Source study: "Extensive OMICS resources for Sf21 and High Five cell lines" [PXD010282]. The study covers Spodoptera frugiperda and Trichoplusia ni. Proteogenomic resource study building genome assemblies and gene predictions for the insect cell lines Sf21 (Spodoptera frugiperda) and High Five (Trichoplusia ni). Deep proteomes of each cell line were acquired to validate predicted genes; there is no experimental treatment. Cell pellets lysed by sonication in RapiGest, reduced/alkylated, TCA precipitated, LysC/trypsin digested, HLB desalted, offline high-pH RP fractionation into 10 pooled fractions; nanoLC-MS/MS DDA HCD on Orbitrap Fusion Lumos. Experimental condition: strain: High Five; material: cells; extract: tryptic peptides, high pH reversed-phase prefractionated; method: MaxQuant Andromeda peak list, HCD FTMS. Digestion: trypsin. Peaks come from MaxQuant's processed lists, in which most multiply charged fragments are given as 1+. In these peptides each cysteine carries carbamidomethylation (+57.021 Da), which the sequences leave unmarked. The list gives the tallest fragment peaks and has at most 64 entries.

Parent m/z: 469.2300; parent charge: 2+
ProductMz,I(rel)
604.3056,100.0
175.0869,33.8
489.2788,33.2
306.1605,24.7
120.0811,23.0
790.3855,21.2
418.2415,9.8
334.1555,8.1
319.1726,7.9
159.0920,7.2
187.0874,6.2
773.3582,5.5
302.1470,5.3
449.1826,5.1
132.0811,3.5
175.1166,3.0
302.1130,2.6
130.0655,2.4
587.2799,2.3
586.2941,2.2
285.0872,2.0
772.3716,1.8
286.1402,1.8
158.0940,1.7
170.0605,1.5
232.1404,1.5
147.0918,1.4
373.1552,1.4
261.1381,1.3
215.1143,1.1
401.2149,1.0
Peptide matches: {"FWDAVSGR": 0.99}
Molecular formula: C43H60N12O12; Calculated mass: 936.4454 Da; Precursor error: +0.1 ppm; Matched intensity: 83%; Bond coverage: 7 of 7; Species: Trichoplusia ni; Order not fixed by the main ion series: none
What each peak is:
  120.0811 imm(F)
  158.0940 y1-NH3
  159.0920 imm(W)
  175.1166 y1
  215.1143 y2-NH3
  232.1404 y2
  286.1402 internal DAV
  302.1130 internal WD
  302.1470 y3-NH3
  306.1605 a2
  319.1726 y3
  334.1555 b2
  401.2149 y4-NH3
  418.2415 y4
  449.1826 b3
  489.2788 y5
  586.2941 y6-H2O
  587.2799 y6-NH3
  604.3056 y6
  772.3716 y7-H2O
  773.3582 y7-NH3
  790.3855 y7